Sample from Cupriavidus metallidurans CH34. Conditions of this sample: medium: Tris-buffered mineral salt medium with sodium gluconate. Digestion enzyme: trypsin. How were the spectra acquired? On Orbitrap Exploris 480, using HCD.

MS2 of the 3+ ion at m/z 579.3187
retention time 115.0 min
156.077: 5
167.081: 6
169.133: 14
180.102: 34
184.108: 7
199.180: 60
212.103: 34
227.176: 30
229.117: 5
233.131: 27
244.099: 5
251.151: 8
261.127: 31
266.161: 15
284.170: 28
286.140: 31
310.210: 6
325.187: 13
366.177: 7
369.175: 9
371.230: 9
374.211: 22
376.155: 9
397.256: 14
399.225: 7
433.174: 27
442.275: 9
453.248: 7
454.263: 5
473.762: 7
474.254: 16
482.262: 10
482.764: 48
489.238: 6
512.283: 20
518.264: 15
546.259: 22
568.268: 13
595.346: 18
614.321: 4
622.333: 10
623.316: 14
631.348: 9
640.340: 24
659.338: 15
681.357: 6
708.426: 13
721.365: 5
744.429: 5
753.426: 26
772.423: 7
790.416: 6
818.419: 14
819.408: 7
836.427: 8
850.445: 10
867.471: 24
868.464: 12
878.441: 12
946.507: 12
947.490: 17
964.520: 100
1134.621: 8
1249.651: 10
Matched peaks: 284.170 [y2 +HK]; 397.256 [y3 +L]; 512.283 [y4 +D]; 640.340 [y5 +Q]; 753.426 [y6 +L]; 867.471 [y7 +N]; 964.520 [y8 +P]; 482.764 [y8^2]; 1134.621 [y10 +GL]; 1249.651 [y11 +D]; 227.176 [b2 +IL]; 374.211 [b3 +M[+15.9949]]; 659.338 [b6 +LDG]; 772.423 [b7 +L]; 266.161 [y2-H2O]; 622.333 [y5-H2O]; 623.316 [y5-NH3]; 850.445 [y7-NH3]; 946.507 [y8-H2O]; 947.490 [y8-NH3]; 473.762 [y8-H2O^2]; 474.254 [y8-NH3^2]; 310.210 [b3-CH4SO]; 595.346 [b6-CH4SO]; 708.426 [b7-CH4SO]; 199.180 [a2]; 631.348 [a6]; 744.429 [a7]; 184.108 [int(PN-CO)]; 212.103 [int(PN)]; 229.117 [int(LD)]; 233.131 [int(LM[+15.9949]-CO)]; 251.151 [int(LH)]; 261.127 [int(LM[+15.9949])]; 286.140 [int(LDG)]; 325.187 [int(LPN)]; 366.177 [int(DLH)]; 376.155 [int(M[+15.9949]LD)]; 399.225 [int(LDGL)]; 433.174 [int(M[+15.9949]LDG)]; 453.248 [int(PNLQ)]; 489.238 [int(LM[+15.9949]LD)]; 568.268 [int(PNLQD)]; 681.357 [int(PNLQDL)]
Peptide call: ILM[+15.9949]LDGLPNLQDLHK
ID confidence: high, 99%
Precursor error: +0.2 ppm
Matched intensity: 80%
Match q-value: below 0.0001
Protein's organism: Cupriavidus metallidurans
Observed mass: 1734.934 Da